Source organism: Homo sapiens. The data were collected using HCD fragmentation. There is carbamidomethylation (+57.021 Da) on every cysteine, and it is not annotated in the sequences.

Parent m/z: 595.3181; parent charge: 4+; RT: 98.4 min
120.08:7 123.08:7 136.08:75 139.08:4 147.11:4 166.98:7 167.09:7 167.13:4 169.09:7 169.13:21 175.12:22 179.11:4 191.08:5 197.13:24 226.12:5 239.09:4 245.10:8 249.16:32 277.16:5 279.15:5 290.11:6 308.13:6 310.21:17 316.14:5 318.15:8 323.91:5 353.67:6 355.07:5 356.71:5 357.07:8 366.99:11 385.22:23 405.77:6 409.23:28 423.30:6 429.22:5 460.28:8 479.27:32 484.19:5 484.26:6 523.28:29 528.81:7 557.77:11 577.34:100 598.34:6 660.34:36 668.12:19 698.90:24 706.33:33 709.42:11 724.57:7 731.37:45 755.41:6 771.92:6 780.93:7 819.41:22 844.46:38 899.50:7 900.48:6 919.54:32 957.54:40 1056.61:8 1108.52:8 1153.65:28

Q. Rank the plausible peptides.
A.
1. LYNPM[Oxidation]ALYGSVPVLLAHNPHR: 0.99

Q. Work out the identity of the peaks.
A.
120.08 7 unknown
123.08 7 unknown
136.08 75 immonium Y
139.08 4 unknown
147.11 4 unknown
166.98 7 unknown
167.09 7 unknown
167.13 4 unknown
169.09 7 unknown
169.13 21 int VP-CO
175.12 22 y1
179.11 4 unknown
191.08 5 unknown
197.13 24 int VP
226.12 5 unknown
239.09 4 unknown
245.10 8 int PM[Oxidation]
249.16 32 a2
277.16 5 b2
279.15 5 unknown
290.11 6 int YGS-H2O
308.13 6 int YGS
310.21 17 int PVL
316.14 5 int PM[Oxidation]A
318.15 8 unknown
323.91 5 unknown
353.67 6 unknown
355.07 5 unknown
356.71 5 unknown
357.07 8 unknown
366.99 11 unknown
385.22 23 y10+++
405.77 6 unknown
409.23 28 y3
423.30 6 int PVLL
429.22 5 int PM[Oxidation]AL
460.28 8 unknown
479.27 32 y8++
484.19 5 unknown
484.26 6 unknown
523.28 29 y4
528.81 7 y9++
557.77 11 unknown
577.34 100 y10++
598.34 6 unknown
660.34 36 y5
668.12 19 unknown
698.90 24 y13++
706.33 33 b6
709.42 11 unknown
724.57 7 unknown
731.37 45 y6
755.41 6 b7-CH4SO
771.92 6 y14-NH3++
780.93 7 unknown
819.41 22 b7
844.46 38 y7
899.50 7 unknown
900.48 6 unknown
919.54 32 unknown
957.54 40 y8
1056.61 8 y9
1108.52 8 b10-H2O
1153.65 28 y10

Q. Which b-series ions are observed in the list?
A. b2, b6 and b7.

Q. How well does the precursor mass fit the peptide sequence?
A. By calculation the m/z is 595.3164, which means an error of +2.9 ppm.